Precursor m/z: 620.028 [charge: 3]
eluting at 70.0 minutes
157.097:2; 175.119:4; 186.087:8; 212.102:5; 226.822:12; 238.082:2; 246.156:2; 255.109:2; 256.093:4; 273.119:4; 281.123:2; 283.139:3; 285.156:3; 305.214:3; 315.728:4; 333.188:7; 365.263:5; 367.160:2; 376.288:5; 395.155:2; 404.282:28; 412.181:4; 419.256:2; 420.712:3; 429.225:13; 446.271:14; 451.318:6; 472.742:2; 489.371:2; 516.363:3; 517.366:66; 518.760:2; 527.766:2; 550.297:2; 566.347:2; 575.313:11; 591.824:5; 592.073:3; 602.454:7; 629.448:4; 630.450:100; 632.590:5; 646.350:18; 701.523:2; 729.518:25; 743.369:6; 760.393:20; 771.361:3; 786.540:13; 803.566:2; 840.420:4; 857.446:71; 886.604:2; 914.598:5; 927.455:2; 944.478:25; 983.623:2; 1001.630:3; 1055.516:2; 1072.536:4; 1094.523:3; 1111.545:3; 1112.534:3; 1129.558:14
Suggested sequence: (+304.21)-VLLVGQSPNAELSAR, very high, 99%
PTMs: a TMTpro tag on the N-terminus; Chemical formula: C75[13C]7H141N21[15N]2O25; Calculated monoisotopic mass: 1857.0645 Da; Intensity explained: 88%; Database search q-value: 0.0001; Order not fixed by the main ion series: none
Peak identities:
internal VG 157.097
y1 175.119
internal GQ 186.087
internal PN 212.102
y2 246.156
internal GQS-18 255.109
internal GQS 273.119
internal PNA 283.139
internal VGQ 285.156
whole tag 305.214
y3 333.188
a1 376.288
b1 404.282
internal PNAE 412.181
y8-17^2 420.712
y8^2 429.225
y4 446.271
y9^2 472.742
a2 489.371
b2 517.366
y10-18^2 527.766
y5 575.313
a3 602.454
b3 630.450
y6 646.350
a4 701.523
b4 729.518
y7-17 743.369
y7 760.393
b5 786.540
y8-17 840.420
y8 857.446
a6 886.604
b6 914.598
y9-17 927.455
y9 944.478
b7-18 983.623
b7 1001.630
y10-17 1055.516
y10 1072.536
y11-18 1111.545
y11-17 1112.534
y11 1129.558

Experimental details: The proteins were cleaved with trypsin. Note that the instrument was Orbitrap Fusion Lumos.